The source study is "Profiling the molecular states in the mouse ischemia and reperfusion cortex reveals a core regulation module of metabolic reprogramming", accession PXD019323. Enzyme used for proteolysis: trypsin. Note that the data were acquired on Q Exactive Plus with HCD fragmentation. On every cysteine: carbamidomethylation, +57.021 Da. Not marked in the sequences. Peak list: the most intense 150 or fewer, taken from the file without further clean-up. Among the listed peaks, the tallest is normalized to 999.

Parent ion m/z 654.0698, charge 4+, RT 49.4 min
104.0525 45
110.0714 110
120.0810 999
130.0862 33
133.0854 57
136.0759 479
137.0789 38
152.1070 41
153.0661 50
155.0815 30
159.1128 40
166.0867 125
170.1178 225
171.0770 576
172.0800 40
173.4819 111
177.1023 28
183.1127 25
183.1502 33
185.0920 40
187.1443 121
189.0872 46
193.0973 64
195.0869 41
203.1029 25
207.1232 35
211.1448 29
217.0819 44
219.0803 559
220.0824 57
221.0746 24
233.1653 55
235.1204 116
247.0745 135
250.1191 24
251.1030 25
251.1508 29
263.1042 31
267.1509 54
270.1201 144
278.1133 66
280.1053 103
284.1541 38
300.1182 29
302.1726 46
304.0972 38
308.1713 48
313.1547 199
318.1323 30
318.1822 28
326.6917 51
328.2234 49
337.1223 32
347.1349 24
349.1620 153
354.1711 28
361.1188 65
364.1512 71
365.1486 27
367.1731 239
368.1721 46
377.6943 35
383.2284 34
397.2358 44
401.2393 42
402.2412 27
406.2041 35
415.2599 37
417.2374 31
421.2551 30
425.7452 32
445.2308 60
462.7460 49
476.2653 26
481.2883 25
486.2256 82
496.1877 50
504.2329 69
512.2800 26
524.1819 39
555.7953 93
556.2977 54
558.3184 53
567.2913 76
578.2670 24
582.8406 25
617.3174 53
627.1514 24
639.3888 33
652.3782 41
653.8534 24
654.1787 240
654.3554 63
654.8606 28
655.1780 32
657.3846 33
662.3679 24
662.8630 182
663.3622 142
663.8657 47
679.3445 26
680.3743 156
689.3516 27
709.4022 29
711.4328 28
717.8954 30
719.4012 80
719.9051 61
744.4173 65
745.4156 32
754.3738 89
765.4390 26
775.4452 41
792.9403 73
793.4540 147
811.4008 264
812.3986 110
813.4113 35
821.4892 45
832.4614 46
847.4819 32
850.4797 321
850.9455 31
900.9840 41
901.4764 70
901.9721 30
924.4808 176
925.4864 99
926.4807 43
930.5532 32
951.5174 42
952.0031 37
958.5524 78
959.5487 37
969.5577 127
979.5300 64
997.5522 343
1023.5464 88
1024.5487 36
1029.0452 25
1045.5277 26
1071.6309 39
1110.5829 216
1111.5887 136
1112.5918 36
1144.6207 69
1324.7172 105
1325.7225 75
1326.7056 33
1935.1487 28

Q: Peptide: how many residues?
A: A total of 24 residues.

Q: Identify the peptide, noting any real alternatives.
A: DMGGYSTTTDFIK[hydroxyisobutyryl]SVIGHLHPHGG
Reliability: 90%
Other candidates: n/a

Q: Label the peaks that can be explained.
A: imm(F) (120.0810), int ST-18 (171.0770), a2 (219.0803), imm(Y) (136.0759), y8 (811.4008), y4 (367.1731), y11 (1110.5829), y12^2 (662.8630), y9 (924.4808), y4-18 (349.1620), y3 (270.1201), y12^2 iso1 (663.3622), y11 iso1 (1111.5887), b2 (247.0745), int HP (235.1204), imm(H) (110.0714), y8 iso1 (812.3986), y12 (1324.7172), y9 iso1 (925.4864), y11^2 (555.7953), y7 (754.3738), y10 (1023.5464), y13^2 (719.4012), y12 iso1 (1325.7225), y14^2 (792.9403), int TDF (364.1512), y5 (504.2329), int GGY (278.1133), b4 (361.1188), y13^2 iso1 (719.9051), int GHLH (445.2308), a2 iso1 (220.0824), y11^2 iso1 (556.2977), y6 (617.3174), a5 (496.1877), int IK[hydroxyisobutyryl] (328.2234), y9^2 (462.7460), int IGH (308.1713), y12^2 iso2 (663.8657), int K[hydroxyisobutyryl]S (302.1726), int ST (189.0872), imm(M) (104.0525), int TD (217.0819), int K[hydroxyisobutyryl]SV (401.2393), y16^2 (900.9840), int GH (195.0869), int TT-18 (185.0920), int ST-18 iso1 (172.0800), b5 (524.1819), imm(Y) iso1 (137.0789), b3 (304.0972), y11 iso2 (1112.5918), y10 iso1 (1024.5487), y8^2 (406.2041), y7^2 (377.6943), int HP-28 (207.1232), int K[hydroxyisobutyryl]SV-18 (383.2284), int DF (263.1042), int TTD (318.1323), int IGHL (421.2551), int TTD-18 (300.1182), int HL (251.1508), int GGYS (365.1486), y10^2 (512.2800), y19^2 (1045.5277), int TT (203.1029), int YS (251.1030)